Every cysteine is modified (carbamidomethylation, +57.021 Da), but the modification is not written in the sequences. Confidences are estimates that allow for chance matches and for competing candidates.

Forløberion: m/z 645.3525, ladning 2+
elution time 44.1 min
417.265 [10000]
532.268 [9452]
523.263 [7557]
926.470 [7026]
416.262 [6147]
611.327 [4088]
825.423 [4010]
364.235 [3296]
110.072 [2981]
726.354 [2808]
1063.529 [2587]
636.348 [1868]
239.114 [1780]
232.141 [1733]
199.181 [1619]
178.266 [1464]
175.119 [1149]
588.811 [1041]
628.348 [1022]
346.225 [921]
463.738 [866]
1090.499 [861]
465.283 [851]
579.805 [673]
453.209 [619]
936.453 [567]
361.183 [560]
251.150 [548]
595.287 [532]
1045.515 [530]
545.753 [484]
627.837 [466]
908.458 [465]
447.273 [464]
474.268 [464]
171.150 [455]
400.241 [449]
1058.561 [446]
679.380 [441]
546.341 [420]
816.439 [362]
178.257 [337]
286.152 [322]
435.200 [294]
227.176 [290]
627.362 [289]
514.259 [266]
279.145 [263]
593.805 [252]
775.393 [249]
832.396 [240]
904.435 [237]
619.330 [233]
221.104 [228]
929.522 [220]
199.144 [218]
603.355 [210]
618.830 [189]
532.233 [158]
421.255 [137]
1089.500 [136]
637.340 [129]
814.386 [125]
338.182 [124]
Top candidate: LIHTVDHIEGR 99%
Share of listed intensity explained: 70% | Bonds covered: 10 of 10 | Observed mass: 1288.690 Da
Peak labels:
y9++	532.268
y9-H2O++	523.263
y8+	926.470
y5+	611.327
y7+	825.423
b3+	364.235
immonium H	110.072
y6+	726.354
y9+	1063.529
p-H2O++	636.348
internal-HT	239.114
y2+	232.141
a2+	199.181
y1+	175.119
y10++	588.811
b3-H2O+	346.225
y8++	463.738
b4+	465.283
y10-H2O++	579.805
internal-HTVD	453.209
y3+	361.183
internal-IH	251.150
y9-H2O+	1045.515
y8-H2O+	908.458
b4-H2O+	447.273
y4+	474.268
b9+	1058.561
b6+	679.380
b5-H2O+	546.341
b7+	816.439
b2+	227.176
internal-HT-H2O	221.104
b8+	929.522
internal-HTV	338.182

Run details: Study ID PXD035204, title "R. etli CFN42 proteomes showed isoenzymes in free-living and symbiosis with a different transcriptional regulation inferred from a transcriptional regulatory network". The analysed material came from Rhizobium etli CFN 42. Recorded for this sample: strain: CFN42; material: free-living cells; setting: free-living culture; time: 6 h growth; medium: minimal medium with ammonium chloride and succinate. Proteolysis: trypsin. Mass spectrometer LTQ, fragmentation HCD.